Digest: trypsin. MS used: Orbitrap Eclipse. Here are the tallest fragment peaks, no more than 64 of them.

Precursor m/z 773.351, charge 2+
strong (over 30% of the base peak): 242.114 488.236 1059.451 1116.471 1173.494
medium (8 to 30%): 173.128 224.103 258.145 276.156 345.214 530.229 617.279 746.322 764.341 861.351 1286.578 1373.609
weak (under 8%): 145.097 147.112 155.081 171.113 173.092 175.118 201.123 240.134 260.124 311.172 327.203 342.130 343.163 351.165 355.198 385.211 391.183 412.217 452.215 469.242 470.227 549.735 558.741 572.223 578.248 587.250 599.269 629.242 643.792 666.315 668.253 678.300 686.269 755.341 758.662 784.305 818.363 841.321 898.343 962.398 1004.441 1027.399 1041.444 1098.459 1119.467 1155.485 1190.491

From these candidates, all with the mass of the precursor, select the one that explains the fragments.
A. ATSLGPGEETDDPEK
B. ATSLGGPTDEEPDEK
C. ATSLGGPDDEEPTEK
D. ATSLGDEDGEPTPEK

ATSLGGPTDEEPDEK, labeled B. The counts of b and y ions that match are 13 for A, 19 for B, 14 for C and 11 for D.

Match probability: 0.99
Explained peaks:
y11	1173.494
y4	488.236
y9	1059.451
y10	1116.471
b3-H2O	242.114
y9^2	530.229
y6	746.322
y2	276.156
y7	861.351
y13	1373.609
y5	617.279
y12	1286.578
internal SL-CO	173.128
precursor-H2O^2	764.341
y2-H2O	258.145
b2-H2O	155.081
y8	962.398
b4-H2O	355.198
b2	173.092
b3	260.124
y11-H2O	1155.485
y5-H2O	599.269
y11^2	587.250
y10^2	558.741
y10-H2O	1098.459
internal EPD	342.130
internal SL	201.123
y12^2	643.792
a2	145.097
y4-H2O	470.227
y9-H2O	1041.444
b6-H2O	469.242
y1	147.112
internal PTDEE	572.223
y10-H2O^2	549.735
y11-H2O^2	578.248
y13-H2O^2	678.300
b5-H2O	412.217
y3	391.183
internal LG	171.113